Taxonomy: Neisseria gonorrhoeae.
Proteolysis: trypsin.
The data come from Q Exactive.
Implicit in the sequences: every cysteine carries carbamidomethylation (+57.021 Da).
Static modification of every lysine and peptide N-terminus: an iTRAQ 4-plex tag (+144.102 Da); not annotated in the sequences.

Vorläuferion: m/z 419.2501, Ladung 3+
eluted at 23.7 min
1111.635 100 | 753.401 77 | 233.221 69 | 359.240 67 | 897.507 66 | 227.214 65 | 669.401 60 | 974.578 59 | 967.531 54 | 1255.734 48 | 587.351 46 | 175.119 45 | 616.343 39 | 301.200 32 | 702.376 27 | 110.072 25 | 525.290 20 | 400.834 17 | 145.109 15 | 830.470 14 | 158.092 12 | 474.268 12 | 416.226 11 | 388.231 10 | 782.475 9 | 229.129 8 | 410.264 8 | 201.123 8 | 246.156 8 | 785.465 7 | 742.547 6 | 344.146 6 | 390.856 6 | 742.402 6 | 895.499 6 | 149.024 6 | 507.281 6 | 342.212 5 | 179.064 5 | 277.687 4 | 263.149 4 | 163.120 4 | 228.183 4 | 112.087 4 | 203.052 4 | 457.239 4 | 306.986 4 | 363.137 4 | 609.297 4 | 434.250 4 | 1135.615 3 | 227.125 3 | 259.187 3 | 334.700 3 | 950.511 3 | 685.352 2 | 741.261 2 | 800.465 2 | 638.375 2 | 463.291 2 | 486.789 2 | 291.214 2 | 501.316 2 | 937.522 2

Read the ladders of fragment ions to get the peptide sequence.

At charge 3+, a precursor m/z of 419.2501 gives a neutral mass of 1254.728 Da.

y series, reading in from the C-terminus, initial value water plus a proton (19.018):
y1 175.119: +156.101 = R
y2 246.156: +71.037 = A
y3 359.240: +113.084 = L/I
y4 474.268: +115.028 = D
y5 587.351: +113.083 = L/I
y6 702.376: +115.025 = D
y7 974.578: +272.202 = K(+144.10)
Gap from the last y ion to MH+: 281.16 = H with the terminal +144.10

b-ion ladder, read starting at the N-terminus, from a single proton (1.007):
b 782.475: +781.468 = a stretch that the mass alone does not identify
b 897.507: +115.032 = D
Delta mass, final b ion to full peptide (MH+ minus water): 340.22 = a stretch that the mass alone does not identify

The assignment is HKDLDIAR, and calculation gives its mass as 1254.729 Da. The masses do not tell L from I, so that choice is not read from the ladders.

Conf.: confident, 99%
Marked peaks:
110.072,immonium H
112.087,immonium R-NH3
145.109,cleaved tag
158.092,y1-NH3
175.119,y1
229.129,y2-NH3
246.156,y2
277.687,b2^2+
342.212,y3-NH3
344.146,int DLD
359.240,y3
457.239,y4-NH3
474.268,y4
501.316,int KDL
587.351,y5
616.343,int KDLD
685.352,y6-NH3
702.376,y6
782.475,b4
897.507,b5
974.578,y7
1255.734,precursor